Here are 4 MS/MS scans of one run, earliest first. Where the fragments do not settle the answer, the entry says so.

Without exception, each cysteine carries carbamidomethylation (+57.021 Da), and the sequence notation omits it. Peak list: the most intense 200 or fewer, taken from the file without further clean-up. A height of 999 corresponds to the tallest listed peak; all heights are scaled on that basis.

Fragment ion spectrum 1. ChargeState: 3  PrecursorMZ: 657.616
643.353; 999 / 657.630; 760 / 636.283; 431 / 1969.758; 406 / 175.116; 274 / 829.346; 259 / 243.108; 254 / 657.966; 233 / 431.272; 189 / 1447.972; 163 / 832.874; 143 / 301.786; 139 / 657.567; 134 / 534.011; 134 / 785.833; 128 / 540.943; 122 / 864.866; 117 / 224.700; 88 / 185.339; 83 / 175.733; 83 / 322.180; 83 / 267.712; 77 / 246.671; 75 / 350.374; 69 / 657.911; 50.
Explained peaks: 175.116 y1+, 243.108 b3+, 322.180 y5++, 431.272 y3+, 636.283 y11-H2O++, 643.353 y5+, 785.833 y14++, 829.346 y15++, 832.874 y16-CH4SO++, 864.866 y16++
Call: GGQASHSGGFASM[+15.9949]DPDKQR + a sodium ion in place of a proton (+21.982 Da) (site open) (weak)

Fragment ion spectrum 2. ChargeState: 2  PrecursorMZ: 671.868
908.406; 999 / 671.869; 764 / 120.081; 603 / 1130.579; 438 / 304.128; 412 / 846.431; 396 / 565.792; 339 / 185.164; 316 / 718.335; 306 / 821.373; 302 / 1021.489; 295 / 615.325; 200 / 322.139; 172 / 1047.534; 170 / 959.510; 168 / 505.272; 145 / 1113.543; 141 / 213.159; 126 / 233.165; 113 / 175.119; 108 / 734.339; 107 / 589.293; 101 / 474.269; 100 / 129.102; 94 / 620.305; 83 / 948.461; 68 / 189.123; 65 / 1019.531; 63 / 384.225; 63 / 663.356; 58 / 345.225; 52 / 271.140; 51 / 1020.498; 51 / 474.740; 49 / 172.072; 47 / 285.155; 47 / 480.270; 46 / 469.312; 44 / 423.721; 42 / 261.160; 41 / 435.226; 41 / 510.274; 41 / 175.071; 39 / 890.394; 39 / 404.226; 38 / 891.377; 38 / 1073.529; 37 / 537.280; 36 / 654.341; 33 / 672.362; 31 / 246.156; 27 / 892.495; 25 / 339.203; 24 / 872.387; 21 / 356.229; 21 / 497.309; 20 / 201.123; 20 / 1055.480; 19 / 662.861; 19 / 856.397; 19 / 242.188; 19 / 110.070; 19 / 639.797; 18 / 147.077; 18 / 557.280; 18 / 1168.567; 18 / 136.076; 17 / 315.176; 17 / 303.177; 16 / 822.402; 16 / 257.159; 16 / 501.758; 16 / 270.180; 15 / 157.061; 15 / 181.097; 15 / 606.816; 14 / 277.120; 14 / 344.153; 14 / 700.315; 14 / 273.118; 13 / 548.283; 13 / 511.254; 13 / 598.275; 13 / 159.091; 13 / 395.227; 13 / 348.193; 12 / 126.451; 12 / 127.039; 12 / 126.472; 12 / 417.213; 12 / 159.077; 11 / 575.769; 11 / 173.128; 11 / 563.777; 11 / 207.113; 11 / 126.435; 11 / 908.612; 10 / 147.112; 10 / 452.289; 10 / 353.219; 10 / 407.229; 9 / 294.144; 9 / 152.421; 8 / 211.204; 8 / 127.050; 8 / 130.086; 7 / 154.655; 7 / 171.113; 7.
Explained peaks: 175.119 y1+, 185.164 a2+, 213.159 b2+, 242.188 a3+, 246.156 y2+, 270.180 b3+, 271.140 internal VGN, 285.155 internal GNL, 345.225 y3+, 356.229 a4+, 384.225 b4+, 423.721 y7++, 469.312 a5+, 474.269 y4+, 497.309 b5+, 537.280 y9++, 557.280 y10-NH3++, 565.792 y10++, 589.293 y5+, 606.816 y11-NH3++, 615.325 y11++, 662.861 p-H2O++, 663.356 p-NH3++, 671.869 p++, 700.315 y6-H2O+, 718.335 y6+, 846.431 y7+, 959.510 y8+, 1113.543 y10-NH3+, 1130.579 y10+
Call: LVGNLKEDEVAR (very strong)
Theoretical neutral mass: 1341.7252 Da; Protein: Valine--tRNA ligase, mitochondrial (SMACR_05409, A0A8S8ZMW2); Species: Sordaria macrospora

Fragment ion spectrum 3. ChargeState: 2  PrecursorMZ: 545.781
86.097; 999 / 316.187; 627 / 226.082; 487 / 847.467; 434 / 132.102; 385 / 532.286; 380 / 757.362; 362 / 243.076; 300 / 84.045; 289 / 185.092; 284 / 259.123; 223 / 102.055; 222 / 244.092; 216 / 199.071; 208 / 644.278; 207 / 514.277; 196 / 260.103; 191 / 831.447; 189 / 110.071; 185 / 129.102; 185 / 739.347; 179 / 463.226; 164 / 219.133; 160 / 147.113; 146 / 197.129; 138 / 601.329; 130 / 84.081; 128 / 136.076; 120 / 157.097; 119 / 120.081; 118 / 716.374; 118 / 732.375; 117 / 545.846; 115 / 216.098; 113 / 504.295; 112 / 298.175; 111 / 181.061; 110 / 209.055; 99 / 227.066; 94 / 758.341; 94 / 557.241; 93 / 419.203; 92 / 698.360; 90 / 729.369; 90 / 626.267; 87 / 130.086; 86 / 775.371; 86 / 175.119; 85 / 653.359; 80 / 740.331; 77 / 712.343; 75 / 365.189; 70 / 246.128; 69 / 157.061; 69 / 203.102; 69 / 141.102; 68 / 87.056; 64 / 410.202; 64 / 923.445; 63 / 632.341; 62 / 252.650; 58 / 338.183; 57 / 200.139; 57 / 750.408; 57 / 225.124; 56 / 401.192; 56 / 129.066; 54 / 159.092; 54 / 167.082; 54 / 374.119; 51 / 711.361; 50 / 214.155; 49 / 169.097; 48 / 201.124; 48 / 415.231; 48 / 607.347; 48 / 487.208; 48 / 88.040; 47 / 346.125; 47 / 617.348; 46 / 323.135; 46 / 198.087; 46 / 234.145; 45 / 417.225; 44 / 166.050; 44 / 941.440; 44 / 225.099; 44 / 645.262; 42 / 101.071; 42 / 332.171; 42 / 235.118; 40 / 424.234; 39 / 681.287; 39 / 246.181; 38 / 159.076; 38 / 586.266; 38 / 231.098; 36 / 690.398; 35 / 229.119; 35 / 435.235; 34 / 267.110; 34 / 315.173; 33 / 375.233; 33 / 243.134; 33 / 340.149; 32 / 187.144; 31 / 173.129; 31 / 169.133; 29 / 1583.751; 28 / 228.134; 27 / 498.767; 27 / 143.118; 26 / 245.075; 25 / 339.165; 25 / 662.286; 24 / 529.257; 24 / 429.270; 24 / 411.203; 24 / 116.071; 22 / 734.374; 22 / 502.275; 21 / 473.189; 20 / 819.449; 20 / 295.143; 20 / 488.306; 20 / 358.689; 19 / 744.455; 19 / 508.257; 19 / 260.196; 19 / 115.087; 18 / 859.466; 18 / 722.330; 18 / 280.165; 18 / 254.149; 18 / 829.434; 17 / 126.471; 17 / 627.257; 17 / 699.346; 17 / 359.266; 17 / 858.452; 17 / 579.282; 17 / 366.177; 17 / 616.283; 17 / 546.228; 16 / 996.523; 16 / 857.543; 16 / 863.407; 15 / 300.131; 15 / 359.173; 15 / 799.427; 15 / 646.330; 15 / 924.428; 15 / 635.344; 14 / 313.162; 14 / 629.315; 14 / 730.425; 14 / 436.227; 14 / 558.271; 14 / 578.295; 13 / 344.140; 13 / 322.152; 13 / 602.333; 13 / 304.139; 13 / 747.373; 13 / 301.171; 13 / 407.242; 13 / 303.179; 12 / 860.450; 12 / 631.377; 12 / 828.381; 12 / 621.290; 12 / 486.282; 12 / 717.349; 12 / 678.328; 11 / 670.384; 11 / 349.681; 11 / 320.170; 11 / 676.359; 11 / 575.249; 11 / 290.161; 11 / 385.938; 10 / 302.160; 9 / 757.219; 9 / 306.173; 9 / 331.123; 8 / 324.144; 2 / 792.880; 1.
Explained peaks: 84.045 E-H2O immonium, 86.097 L/I immonium, 87.056 N immonium, 102.055 a1+, 110.071 H immonium, 132.102 y1+, 157.097 internal PS-CO, 167.082 internal PS-H2O, 185.092 internal PS, 201.124 y2-H2O+, 216.098 a2+, 219.133 y2+, 225.099 internal HS, 226.082 b2-H2O+, 227.066 b2-NH3+, 235.118 internal PH, 244.092 b2+, 298.175 y3-H2O+, 304.139 internal PHS-H2O, 316.187 y3+, 320.170 internal HSL-H2O, 322.152 internal PHS, 323.135 b3-H2O+, 332.171 internal PPH, 338.183 internal HSL, 415.231 y8-H2O++, 419.203 internal PPHS, 424.234 y8++, 429.270 y4+, 435.235 internal PHSL, 532.286 internal PPHSL, 557.241 b5-H2O+, 575.249 b5+, 635.344 y6-H2O+, 644.278 b6-H2O+, 645.262 b6-NH3+, 653.359 y6+, 662.286 b6+, 747.373 a7+, 750.408 y7+, 757.362 b7-H2O+, 758.341 b7-NH3+, 775.371 b7+, 847.467 y8+, 941.440 b9-H2O+
Call: ENPPHSLPSL (very strong)
Theoretical neutral mass: 1089.5455 Da; Protein: Glutamine synthetase (SMACR_05987, A0A8S8ZW67); Species: Sordaria macrospora

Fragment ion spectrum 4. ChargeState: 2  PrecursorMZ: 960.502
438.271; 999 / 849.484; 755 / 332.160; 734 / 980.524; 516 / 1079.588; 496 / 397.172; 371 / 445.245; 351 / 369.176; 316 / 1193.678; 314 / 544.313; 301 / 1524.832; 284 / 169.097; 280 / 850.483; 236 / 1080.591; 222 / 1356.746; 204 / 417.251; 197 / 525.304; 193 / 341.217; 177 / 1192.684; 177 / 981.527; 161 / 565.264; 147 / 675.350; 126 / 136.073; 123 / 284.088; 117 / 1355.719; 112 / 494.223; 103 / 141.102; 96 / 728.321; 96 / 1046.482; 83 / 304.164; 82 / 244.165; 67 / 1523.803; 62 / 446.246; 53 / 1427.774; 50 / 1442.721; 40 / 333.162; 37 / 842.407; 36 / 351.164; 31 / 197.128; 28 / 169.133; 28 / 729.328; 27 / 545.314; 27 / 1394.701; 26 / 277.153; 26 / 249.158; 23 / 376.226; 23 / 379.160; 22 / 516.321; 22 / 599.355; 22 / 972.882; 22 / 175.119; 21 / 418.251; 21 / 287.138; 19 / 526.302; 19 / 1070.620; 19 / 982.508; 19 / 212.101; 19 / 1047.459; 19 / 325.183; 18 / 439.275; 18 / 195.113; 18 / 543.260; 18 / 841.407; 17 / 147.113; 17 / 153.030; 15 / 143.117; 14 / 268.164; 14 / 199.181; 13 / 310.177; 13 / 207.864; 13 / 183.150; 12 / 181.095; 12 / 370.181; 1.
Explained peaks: 136.073 Y immonium, 141.102 internal PA-CO, 147.113 y1+, 169.097 internal PA, 195.113 internal PP, 212.101 internal PN, 244.165 y2+, 249.158 internal YI-CO, 268.164 internal GIP, 277.153 internal YI, 284.088 b3+, 332.160 internal PAY, 333.162 internal PAY 13C, 341.217 y3+, 369.176 a4+, 370.181 a4+ 13C, 376.226 internal YIV, 379.160 b4-H2O+, 397.172 b4+, 438.271 y4+, 439.275 y4+ 13C, 445.245 internal IPAY, 446.246 internal IPAY 13C, 494.223 b5+, 525.304 y5+, 544.313 internal PAYIV, 545.314 internal PAYIV 13C, 565.264 b6+, 675.350 internal PAYIVM, 728.321 b7+, 729.328 b7+ 13C, 841.407 b8+, 849.484 y8+, 850.483 y8+ 13C, 980.524 y9+, 981.527 y9+ 13C, 1079.588 y10+, 1080.591 y10+ 13C, 1192.684 y11+, 1355.719 y12+
Call: EN[-17.0265]GIPAYIVMPNISPPPK (moderate)

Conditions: Material from Sordaria macrospora was analysed. Enzyme used for proteolysis: trypsin.